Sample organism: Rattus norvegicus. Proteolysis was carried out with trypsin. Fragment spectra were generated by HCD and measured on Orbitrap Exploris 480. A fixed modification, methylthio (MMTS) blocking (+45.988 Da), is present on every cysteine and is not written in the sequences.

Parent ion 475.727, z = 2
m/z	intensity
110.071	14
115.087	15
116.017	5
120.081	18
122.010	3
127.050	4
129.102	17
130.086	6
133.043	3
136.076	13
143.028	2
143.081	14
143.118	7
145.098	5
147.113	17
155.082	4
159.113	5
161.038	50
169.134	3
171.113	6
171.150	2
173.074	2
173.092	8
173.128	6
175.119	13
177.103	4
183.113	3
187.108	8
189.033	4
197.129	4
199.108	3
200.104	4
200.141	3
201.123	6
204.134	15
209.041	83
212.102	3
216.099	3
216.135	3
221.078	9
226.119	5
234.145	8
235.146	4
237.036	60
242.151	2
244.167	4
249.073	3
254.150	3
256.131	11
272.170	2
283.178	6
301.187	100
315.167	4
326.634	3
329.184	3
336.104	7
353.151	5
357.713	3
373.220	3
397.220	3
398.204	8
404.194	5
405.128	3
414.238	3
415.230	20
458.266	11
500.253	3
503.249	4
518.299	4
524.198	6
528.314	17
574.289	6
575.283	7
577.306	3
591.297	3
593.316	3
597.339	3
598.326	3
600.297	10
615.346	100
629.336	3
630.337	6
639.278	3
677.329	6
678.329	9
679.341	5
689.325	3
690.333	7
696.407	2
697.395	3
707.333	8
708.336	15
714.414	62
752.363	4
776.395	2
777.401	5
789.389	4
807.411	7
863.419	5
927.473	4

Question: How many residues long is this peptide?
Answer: Peptide length = 9 residues.

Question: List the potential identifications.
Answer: SCVSLNPGK, probability 0.99

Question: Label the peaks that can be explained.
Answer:
129.102 y1-H2O
130.086 y1-NH3
147.113 y1
155.082 internal-PG
173.128 internal-SL-CO
183.113 internal-SL-H2O
187.108 y2-NH3
201.123 internal-SL
204.134 y2
209.041 a2
212.102 internal-NP
221.078 internal-CV-CO
237.036 b2
249.073 internal-CV
283.178 y3-H2O
301.187 y3
315.167 internal-SLN
336.104 b3
357.713 y7++
397.220 y4-H2O
398.204 y4-NH3
405.128 b4-H2O
414.238 internal-VSLN
415.230 y4
528.314 y5
597.339 y6-H2O
615.346 y6
696.407 y7-H2O
714.414 y7
863.419 y8